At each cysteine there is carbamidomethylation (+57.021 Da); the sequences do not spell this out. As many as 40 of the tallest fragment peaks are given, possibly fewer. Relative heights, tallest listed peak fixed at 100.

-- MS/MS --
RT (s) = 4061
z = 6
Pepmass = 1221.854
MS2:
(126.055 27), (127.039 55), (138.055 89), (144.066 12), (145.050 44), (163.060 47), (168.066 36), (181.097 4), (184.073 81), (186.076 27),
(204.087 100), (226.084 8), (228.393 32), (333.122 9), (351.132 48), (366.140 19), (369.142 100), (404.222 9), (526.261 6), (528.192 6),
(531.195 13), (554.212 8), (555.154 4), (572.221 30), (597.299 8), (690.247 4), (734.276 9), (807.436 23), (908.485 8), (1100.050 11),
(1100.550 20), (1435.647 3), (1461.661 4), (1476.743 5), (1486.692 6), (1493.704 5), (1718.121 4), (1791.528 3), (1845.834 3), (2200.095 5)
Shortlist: unknown

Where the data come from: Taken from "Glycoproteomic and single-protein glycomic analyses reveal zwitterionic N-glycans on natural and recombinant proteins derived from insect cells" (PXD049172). The study's record names Spodoptera frugiperda and Trichoplusia ni. Cleaved with trypsin. Which instrument? Orbitrap Exploris 480.